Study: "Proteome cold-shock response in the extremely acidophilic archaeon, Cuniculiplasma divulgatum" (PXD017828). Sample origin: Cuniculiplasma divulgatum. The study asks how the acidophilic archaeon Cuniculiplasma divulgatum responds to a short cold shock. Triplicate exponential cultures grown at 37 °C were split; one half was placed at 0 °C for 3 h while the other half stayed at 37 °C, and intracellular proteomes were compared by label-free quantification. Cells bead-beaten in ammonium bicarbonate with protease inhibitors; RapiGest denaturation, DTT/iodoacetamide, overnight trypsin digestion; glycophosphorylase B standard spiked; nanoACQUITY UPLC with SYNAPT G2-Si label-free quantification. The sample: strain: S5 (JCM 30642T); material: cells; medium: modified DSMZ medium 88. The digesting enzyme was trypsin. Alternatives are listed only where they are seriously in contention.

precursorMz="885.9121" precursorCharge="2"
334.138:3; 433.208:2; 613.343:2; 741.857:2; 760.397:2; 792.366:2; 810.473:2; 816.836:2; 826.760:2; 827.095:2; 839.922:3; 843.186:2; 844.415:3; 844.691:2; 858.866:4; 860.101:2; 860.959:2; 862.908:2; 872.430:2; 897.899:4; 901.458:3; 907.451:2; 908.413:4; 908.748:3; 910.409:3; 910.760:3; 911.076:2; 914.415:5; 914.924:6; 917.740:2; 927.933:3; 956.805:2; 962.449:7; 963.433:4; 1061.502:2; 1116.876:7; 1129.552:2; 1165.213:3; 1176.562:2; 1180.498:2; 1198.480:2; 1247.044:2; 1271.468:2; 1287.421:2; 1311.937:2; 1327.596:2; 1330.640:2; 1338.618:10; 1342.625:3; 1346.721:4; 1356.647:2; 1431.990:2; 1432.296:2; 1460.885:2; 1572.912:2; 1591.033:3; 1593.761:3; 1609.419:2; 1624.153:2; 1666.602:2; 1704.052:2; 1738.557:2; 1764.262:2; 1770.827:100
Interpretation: GFEVYNVDGGMDALQR (confidence 90%)
Modified residues: none; Molecular formula: C76H115N21O26S; Error: +3.0 ppm; Observed mass: 1769.810 Da; Order not fixed by the main ion series: G1-E3, Y5-N6, D8-R16
Peak labels:
334.138:3 (b3); 433.208:2 (b4); 613.343:2 (unassigned); 741.857:2 (unassigned); 760.397:2 (unassigned); 792.366:2 (b7-NH3); 810.473:2 (unassigned); 816.836:2 (unassigned); 826.760:2 (unassigned); 827.095:2 (unassigned); 839.922:3 (unassigned); 843.186:2 (unassigned); 844.415:3 (unassigned); 844.691:2 (unassigned); 858.866:4 (unassigned); 860.101:2 (unassigned); 860.959:2 (unassigned); 862.908:2 (unassigned); 872.430:2 (unassigned); 897.899:4 (unassigned); 901.458:3 (unassigned); 907.451:2 (unassigned); 908.413:4 (unassigned); 908.748:3 (unassigned); 910.409:3 (unassigned); 910.760:3 (unassigned); 911.076:2 (unassigned); 914.415:5 (unassigned); 914.924:6 (unassigned); 917.740:2 (unassigned); 927.933:3 (unassigned); 956.805:2 (unassigned); 962.449:7 (y9); 963.433:4 (b9-H2O); 1061.502:2 (y10); 1116.876:7 (unassigned); 1129.552:2 (unassigned); 1165.213:3 (unassigned); 1176.562:2 (unassigned); 1180.498:2 (unassigned); 1198.480:2 (unassigned); 1247.044:2 (unassigned); 1271.468:2 (unassigned); 1287.421:2 (unassigned); 1311.937:2 (unassigned); 1327.596:2 (unassigned); 1330.640:2 (unassigned); 1338.618:10 (y12); 1342.625:3 (unassigned); 1346.721:4 (unassigned); 1356.647:2 (unassigned); 1431.990:2 (unassigned); 1432.296:2 (unassigned); 1460.885:2 (unassigned); 1572.912:2 (unassigned); 1591.033:3 (unassigned); 1593.761:3 (unassigned); 1609.419:2 (unassigned); 1624.153:2 (unassigned); 1666.602:2 (unassigned); 1704.052:2 (unassigned); 1738.557:2 (unassigned); 1764.262:2 (unassigned); 1770.827:100 (unassigned)